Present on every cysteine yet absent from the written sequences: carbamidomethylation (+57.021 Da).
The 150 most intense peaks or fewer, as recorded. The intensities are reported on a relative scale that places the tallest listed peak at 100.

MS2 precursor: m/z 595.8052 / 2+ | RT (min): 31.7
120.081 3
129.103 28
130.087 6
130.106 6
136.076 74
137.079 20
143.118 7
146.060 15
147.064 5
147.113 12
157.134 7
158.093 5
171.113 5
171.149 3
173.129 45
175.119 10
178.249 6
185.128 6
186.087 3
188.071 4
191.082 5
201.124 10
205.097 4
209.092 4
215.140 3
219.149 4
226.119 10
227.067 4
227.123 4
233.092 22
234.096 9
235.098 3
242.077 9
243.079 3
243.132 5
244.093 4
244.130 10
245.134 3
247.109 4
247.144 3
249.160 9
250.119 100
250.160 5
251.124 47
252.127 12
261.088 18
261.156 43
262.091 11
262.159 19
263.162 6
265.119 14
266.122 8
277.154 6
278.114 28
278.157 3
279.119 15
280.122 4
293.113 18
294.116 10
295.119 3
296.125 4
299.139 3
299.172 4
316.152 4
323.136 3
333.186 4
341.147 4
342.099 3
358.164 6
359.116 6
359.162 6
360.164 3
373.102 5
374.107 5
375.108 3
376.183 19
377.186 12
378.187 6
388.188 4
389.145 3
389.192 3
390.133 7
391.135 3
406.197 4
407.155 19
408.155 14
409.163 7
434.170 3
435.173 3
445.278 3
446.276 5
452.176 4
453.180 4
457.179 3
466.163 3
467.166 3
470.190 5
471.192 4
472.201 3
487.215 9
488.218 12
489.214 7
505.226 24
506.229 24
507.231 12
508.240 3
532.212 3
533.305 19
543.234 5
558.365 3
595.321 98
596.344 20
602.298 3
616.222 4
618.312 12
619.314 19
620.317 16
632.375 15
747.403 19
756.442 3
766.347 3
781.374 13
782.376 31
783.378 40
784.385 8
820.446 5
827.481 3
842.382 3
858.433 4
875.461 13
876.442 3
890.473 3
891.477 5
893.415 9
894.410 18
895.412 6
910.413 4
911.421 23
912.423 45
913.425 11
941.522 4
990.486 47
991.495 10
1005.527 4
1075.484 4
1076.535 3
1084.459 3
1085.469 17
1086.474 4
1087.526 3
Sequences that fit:
#1 TVDQDVSLASR - 99%
Formula: C48H83N15O20
Monoisotopic mass: 1189.5939 Da
Mass error: +1.7 ppm
Intensity explained: 12%
Bonds covered: 8 of 10
Stretches of unproven order: T1-V2, A9-S10
Peak annotations: 175.119 -> y1 +R, 333.186 -> y3 +AS, 446.276 -> y4 +L, 533.305 -> y5 +S, 632.375 -> y6 +V, 747.403 -> y7 +D, 875.461 -> y8 +Q, 990.486 -> y9 +D, 201.124 -> b2 +TV, 316.152 -> b3 +D, 158.093 -> y1-NH3, 173.129 -> a2, 991.495 -> y9+i
Likely also present: NYEYIEDNK (2+, m/z 594.27): 147.113 -> y1, 261.156 -> y2, 278.114 -> b2, 376.183 -> y3, 407.155 -> b3, 505.226 -> y4, 618.312 -> y5, 781.374 -> y6, 910.413 -> y7

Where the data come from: The sample was sourced from Moorella thermoacetica ATCC 39073. Conditions of this sample: strain: ATCC 39073. The proteins were cleaved with trypsin. The mass spectrometer used was Orbitrap Fusion Lumos, with HCD as the fragmentation method.